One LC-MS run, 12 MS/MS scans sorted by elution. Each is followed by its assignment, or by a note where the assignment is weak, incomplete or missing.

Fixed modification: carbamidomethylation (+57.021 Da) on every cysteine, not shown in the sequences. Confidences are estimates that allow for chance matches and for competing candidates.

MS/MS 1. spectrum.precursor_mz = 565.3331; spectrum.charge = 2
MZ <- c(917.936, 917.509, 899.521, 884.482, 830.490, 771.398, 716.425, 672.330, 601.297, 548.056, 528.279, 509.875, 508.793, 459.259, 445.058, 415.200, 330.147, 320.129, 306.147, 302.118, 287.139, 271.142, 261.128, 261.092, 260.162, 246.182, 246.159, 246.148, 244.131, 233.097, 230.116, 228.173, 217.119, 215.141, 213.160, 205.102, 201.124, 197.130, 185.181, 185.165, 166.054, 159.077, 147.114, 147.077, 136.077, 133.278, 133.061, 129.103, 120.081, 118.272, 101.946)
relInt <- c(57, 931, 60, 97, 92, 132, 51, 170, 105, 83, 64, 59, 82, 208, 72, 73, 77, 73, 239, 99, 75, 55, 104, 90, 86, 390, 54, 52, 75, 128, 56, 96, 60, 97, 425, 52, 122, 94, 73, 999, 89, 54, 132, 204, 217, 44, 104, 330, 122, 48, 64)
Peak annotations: none made
Sequence: no confident match

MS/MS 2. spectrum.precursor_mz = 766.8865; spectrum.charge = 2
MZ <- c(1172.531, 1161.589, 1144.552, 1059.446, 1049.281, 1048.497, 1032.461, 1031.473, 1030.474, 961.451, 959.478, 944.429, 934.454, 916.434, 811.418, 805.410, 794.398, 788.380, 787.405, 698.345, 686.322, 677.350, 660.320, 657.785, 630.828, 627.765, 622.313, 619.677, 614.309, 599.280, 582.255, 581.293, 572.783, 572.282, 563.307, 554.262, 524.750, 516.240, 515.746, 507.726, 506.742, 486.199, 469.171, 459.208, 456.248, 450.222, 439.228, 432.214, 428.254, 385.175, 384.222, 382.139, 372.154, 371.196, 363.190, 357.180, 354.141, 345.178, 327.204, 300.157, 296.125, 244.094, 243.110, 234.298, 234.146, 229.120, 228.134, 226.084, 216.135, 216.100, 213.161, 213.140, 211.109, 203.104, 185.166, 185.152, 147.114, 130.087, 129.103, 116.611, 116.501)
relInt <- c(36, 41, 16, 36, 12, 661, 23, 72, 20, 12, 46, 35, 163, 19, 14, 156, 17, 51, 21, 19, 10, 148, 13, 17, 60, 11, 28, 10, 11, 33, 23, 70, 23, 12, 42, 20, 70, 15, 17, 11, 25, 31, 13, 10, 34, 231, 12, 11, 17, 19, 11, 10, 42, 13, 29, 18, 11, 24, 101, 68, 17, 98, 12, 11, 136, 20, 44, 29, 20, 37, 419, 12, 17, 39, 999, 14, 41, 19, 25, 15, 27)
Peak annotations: none made
Sequence: unknown

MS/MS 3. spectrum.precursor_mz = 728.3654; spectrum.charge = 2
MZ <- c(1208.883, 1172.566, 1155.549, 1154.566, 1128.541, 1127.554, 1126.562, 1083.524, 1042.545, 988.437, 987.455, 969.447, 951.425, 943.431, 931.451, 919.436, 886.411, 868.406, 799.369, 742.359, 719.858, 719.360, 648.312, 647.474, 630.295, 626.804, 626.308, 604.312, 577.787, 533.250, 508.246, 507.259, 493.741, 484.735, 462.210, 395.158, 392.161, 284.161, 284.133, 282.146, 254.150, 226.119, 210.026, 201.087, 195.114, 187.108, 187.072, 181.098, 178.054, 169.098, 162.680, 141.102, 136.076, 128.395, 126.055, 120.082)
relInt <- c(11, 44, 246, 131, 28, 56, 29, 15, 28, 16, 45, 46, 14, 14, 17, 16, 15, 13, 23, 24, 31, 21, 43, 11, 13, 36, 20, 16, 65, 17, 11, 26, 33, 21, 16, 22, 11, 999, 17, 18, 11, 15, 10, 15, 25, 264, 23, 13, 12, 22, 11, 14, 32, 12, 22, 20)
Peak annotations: none made
Sequence: no peptide assigned

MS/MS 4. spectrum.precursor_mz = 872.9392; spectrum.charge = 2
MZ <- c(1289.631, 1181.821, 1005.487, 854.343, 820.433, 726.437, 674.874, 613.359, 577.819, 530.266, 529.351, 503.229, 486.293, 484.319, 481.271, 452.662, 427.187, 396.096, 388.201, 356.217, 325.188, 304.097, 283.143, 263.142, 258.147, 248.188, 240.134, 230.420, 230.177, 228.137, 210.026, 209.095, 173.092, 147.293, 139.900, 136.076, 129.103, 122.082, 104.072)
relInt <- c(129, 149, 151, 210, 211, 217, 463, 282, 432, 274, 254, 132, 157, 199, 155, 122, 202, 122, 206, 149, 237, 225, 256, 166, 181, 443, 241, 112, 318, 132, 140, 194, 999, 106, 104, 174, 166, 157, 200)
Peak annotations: none made
Sequence: no peptide assigned

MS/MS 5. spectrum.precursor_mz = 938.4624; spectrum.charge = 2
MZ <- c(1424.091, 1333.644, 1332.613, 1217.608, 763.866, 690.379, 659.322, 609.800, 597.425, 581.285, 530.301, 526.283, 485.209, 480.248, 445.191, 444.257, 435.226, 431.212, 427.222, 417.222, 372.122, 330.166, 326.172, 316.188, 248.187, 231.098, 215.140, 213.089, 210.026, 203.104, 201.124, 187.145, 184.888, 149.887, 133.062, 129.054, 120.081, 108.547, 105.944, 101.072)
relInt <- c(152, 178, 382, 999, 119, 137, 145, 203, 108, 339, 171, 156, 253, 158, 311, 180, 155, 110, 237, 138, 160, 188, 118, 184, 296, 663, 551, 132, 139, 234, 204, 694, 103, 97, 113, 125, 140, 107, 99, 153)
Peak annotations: 690.379: y_7; 1217.608: y_12; 1332.613: y_13; 215.140: b_2; 316.188: b_3; 659.322: b_6; 427.222: b_4-H2O; 526.283: b_5-H2O; 187.145: a_2; 330.166: internal TEV; 445.191: internal TEVD; 101.072: Imm-Q
Sequence: TITEVDPSLDDSTGGQLK (0.90)
Elemental formula: C78H130N20O33
Protein match: 65-kDa microtubule-associated protein 2 (AXG93_1847s1320, A0A176VFN2)

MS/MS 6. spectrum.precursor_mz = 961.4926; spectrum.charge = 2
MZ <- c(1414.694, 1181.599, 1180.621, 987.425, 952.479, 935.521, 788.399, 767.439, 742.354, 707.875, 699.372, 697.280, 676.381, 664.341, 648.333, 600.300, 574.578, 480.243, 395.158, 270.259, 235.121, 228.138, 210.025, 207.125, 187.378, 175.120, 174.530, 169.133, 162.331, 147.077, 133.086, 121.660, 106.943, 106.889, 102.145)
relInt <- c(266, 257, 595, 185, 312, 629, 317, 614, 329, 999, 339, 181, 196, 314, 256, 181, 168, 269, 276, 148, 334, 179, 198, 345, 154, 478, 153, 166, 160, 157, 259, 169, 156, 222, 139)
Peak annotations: 175.120: y_1; 767.439: y_7; 935.521: y_9; 1180.621: y_12; 707.875: y_14 2+; 395.158: b_4; 742.354: b_7; 699.372: y_14-NH3 2+; 952.479: precursor-H2O 2+; 207.125: internal PH-CO; 235.121: internal PH
Sequence: (-17.03)-QPEGLPHGSTPAPPAVVER (0.90)
Elemental formula: C85H132N24O27

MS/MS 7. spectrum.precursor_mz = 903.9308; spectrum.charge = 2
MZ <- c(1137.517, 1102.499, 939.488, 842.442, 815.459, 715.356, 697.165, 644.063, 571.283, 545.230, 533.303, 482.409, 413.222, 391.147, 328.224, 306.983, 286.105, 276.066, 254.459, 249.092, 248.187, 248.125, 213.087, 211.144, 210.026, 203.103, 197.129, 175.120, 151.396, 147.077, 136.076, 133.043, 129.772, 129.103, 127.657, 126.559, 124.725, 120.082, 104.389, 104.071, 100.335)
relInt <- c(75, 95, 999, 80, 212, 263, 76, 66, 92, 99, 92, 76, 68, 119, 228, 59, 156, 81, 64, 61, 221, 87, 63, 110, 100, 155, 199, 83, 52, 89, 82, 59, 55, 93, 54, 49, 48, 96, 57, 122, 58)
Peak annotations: 175.120: y_1; 533.303: y_5; 842.442: y_8; 939.488: y_9; 391.147: b_3; 133.043: Imm-C(cam); 136.076: Imm-Y
Sequence: MVCYNTVPPPDALSSR (0.80)

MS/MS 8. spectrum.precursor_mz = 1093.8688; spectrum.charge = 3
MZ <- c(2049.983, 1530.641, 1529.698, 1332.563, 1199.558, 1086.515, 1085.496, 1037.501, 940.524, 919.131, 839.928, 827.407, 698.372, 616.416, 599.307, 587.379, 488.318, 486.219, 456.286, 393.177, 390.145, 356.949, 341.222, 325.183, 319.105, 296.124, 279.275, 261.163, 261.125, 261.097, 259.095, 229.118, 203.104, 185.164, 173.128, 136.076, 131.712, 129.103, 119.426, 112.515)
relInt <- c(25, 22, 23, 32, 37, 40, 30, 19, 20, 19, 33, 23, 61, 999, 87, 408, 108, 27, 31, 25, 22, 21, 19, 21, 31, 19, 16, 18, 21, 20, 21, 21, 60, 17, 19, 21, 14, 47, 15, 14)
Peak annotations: none made
Sequence: not identified

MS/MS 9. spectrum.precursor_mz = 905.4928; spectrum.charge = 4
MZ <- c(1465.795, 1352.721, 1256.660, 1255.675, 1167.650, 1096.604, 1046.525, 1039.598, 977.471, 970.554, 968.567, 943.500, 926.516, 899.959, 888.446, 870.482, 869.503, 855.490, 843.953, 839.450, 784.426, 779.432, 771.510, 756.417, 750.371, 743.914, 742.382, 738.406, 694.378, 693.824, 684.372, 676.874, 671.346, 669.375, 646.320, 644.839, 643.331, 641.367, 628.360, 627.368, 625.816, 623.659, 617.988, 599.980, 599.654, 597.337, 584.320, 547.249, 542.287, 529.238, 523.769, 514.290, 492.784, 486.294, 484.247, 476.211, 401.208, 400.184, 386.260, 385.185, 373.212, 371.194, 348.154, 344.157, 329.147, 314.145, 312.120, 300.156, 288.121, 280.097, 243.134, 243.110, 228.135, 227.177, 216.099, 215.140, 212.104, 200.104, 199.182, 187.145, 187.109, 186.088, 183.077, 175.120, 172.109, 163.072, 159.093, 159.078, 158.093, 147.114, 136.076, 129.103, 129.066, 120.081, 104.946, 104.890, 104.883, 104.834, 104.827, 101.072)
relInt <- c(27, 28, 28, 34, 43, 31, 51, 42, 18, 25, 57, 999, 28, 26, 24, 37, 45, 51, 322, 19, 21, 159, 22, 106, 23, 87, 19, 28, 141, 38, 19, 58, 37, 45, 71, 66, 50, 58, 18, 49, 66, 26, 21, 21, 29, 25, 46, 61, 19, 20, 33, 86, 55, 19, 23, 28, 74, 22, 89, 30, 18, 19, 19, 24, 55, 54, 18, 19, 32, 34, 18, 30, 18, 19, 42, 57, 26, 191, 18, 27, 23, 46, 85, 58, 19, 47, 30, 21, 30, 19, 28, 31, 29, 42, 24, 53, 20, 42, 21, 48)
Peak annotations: none made
Sequence: unidentified

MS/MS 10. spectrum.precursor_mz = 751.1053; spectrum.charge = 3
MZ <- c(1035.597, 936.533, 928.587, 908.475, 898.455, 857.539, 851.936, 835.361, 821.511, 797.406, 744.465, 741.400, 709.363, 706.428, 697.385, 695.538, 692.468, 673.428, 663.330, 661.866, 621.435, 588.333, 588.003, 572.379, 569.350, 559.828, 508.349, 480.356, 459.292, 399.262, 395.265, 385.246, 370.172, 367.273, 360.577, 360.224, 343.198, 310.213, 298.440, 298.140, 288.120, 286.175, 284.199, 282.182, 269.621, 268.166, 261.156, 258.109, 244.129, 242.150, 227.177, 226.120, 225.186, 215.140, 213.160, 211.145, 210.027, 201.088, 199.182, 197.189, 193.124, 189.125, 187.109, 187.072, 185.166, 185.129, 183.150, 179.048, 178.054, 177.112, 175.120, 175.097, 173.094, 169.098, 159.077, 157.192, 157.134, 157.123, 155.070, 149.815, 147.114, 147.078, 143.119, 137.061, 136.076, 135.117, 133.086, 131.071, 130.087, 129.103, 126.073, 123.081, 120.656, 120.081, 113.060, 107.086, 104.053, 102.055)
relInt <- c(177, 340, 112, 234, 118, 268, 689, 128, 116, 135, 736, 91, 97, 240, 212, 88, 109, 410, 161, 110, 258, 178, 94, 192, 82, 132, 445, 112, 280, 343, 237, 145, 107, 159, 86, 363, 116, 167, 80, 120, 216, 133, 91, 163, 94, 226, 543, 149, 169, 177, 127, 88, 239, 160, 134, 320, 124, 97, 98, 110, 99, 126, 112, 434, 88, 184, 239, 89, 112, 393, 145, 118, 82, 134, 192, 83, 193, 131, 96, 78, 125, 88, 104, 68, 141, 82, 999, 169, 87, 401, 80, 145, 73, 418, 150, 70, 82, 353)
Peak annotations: none made
Sequence: no reliable match

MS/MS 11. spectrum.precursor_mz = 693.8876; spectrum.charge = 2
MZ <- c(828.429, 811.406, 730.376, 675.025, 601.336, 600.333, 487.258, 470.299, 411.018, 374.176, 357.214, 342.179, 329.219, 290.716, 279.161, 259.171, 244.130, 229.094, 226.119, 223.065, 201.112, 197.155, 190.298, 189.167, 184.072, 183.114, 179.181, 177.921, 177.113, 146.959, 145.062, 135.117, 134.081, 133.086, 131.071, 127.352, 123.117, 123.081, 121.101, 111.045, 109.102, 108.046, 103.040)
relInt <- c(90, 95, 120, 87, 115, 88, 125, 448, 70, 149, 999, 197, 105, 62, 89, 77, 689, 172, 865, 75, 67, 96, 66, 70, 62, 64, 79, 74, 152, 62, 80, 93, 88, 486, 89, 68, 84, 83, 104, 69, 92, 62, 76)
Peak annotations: none made
Sequence: no peptide assigned

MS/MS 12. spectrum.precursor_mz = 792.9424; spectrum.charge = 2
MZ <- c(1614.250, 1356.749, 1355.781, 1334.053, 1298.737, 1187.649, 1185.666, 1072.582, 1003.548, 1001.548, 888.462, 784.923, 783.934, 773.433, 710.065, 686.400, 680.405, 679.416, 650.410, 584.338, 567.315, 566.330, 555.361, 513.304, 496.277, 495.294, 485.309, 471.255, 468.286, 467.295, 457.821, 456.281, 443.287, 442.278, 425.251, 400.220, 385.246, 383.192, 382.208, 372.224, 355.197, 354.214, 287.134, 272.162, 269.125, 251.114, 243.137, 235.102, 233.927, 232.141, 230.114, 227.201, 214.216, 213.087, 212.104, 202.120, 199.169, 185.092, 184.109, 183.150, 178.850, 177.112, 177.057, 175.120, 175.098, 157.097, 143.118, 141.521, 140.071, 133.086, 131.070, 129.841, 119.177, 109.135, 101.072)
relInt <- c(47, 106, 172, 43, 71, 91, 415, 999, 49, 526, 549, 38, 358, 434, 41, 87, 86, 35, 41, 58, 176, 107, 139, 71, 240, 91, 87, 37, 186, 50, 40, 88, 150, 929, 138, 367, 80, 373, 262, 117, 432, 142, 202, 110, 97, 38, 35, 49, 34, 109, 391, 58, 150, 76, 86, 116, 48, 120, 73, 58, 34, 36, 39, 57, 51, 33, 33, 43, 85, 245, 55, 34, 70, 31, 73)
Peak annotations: none made
Sequence: no reliable match

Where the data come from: The sample was prepared from Marchantia polymorpha. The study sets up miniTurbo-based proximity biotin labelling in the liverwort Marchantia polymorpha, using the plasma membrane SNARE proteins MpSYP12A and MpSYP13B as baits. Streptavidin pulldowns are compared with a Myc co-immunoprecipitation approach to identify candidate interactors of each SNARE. Protease used: trypsin. The instrument was Q Exactive, and the fragmentation method was HCD.